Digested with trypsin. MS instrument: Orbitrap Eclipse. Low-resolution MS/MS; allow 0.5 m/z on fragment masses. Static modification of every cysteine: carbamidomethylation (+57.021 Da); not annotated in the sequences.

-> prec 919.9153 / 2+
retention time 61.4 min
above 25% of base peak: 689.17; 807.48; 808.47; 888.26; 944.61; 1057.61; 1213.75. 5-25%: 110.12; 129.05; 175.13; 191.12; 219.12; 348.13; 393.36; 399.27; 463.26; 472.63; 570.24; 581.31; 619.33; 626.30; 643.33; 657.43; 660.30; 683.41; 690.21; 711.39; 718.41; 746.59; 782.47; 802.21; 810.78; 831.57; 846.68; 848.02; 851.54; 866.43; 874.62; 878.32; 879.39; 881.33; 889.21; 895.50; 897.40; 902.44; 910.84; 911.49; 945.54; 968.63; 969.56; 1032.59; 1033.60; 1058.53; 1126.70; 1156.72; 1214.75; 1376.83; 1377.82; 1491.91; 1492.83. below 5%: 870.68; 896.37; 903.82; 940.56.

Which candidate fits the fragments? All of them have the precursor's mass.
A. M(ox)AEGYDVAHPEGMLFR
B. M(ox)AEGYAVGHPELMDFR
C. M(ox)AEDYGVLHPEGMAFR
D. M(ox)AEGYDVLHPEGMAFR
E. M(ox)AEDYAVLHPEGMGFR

C, M(ox)AEDYGVLHPEGMAFR.

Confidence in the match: near certain
Fragment matches:
imm H 110.12
y1 175.13
a2 191.12
b2 219.12
b3 348.13
y3 393.36
b4 463.26
y5 581.31
b5 626.30
b6 683.41
y12^2 689.17
y13^2 746.59
b7 782.47
y7 807.48
y7 iso1 808.47
y15^2 846.68
b8 895.50
b8 iso1 896.37
p-H2O^2 910.84
y8 944.61
y8 iso1 945.54
b9 1032.59
b9 iso1 1033.60
y9 1057.61
y9 iso1 1058.53
y10 1156.72
y11 1213.75
y11 iso1 1214.75
y12 1376.83
y12 iso1 1377.82
y13 1491.91
y13 iso1 1492.83